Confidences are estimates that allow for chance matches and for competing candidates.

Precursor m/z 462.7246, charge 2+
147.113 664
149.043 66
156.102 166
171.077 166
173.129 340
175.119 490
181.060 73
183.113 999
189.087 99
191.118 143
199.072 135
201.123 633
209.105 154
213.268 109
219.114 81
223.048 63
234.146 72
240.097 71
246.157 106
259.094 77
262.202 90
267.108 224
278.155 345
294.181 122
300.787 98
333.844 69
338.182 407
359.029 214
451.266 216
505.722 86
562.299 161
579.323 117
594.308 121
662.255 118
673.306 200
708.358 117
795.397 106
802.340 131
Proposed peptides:
1. ESEQIYR (99%)
Calculated monoisotopic mass: 923.4349 Da | Intensity explained: 24% | Cleavages seen: 6 of 6 | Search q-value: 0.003 | Precursor neutral mass: 923.435 Da | Stretches of unproven order: none
What each peak is:
mz,ion
175.119,y1
189.087,a2
199.072,b2-H2O
338.182,y2
451.266,y3
562.299,y4-NH3
579.323,y4
708.358,y5
795.397,y6

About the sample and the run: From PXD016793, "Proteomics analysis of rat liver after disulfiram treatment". The specimen is from Rattus norvegicus. Sample conditions: strain: Sprague-Dawley; material: liver; treatment: none (standard diet alone); dose: 0 mg/kg body weight; medium: standard diet; time: 12 weeks. The proteins had been digested by trypsin. MS2 spectra: HCD, acquired on Q Exactive.